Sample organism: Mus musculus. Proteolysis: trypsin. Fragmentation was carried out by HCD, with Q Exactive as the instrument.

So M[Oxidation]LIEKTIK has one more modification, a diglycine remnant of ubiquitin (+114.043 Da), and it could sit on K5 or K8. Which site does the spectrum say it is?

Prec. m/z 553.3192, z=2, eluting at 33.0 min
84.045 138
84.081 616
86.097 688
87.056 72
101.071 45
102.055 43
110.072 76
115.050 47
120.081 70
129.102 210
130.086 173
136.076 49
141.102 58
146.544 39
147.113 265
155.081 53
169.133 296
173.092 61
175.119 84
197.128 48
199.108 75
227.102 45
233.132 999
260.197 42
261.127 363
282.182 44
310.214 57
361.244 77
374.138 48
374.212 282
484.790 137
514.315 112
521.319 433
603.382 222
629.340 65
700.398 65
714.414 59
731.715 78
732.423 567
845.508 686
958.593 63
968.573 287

The site that agrees with y1 at 147.113, y2 at 260.197 and y3 at 361.244 is K5 and not K8. The site of modification is K5; the peptide is M[Oxidation]LIEK[GG]TIK.

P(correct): 0.99
Peak labels: immonium E-H2O at 84.045, immonium K-NH3 at 84.081, immonium L/I at 86.097, immonium E at 102.055, y1-H2O at 129.102, y1-NH3 at 130.086, y1 at 147.113, b2-CH4SO at 197.128, a2 at 233.132, y2 at 260.197, b2 at 261.127, b3-CH4SO at 310.214, y3 at 361.244, b3 at 374.212, parent-CH4SO++ at 521.319, y4 at 603.382, y5-H2O at 714.414, y5 at 732.423, y6 at 845.508, y7 at 958.593